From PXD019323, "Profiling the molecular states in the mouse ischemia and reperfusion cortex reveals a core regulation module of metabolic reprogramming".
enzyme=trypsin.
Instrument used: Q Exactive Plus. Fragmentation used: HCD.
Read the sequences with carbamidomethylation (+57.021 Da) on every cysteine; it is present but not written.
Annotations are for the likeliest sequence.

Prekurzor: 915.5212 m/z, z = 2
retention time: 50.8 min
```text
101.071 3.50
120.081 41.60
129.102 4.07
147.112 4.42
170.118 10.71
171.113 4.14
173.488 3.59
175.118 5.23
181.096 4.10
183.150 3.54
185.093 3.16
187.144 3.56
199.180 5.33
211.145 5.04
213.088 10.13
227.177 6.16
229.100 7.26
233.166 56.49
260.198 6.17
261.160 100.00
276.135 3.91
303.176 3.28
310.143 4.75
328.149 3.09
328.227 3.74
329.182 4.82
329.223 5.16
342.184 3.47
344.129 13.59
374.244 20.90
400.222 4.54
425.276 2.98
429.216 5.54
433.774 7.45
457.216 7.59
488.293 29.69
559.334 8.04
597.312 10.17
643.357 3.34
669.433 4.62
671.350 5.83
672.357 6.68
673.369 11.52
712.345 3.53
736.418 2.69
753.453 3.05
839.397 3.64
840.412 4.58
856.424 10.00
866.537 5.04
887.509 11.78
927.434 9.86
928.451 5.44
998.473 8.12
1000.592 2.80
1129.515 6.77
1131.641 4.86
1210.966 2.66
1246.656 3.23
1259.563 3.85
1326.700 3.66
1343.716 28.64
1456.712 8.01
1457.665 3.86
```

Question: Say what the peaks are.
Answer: 147.112: y1 +K, 260.198: y2 +L, 488.293: y4 +PM, 559.334: y5 +A, 673.369: y6 +N, 887.509: y7 +K[hydroxyisobutyryl], 1000.592: y8 +L, 1131.641: y9 +M, 1246.656: y10 +D, 1343.716: y11 +P, 672.357: y11++, 261.160: b2 +FL, 374.244: b3 +I, 129.102: y1-H2O, 1326.700: y11-NH3, 233.166: a2, 183.150: internal LP-CO, 185.093: internal PD-CO, 199.180: internal LI-CO, 211.145: internal LP, 213.088: internal PD, 227.177: internal LI, 229.100: internal PM, 328.227: internal LK[hydroxyisobutyryl], 329.182: internal K[hydroxyisobutyryl]N, 342.184: internal PML, 344.129: internal PDM, 400.222: internal K[hydroxyisobutyryl]NA, 457.216: internal LPDM, 671.350: internal PDMLK[hydroxyisobutyryl], 120.081: imm F

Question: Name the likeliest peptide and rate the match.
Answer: FLILPDMLK[hydroxyisobutyryl]NAPMLK (90%)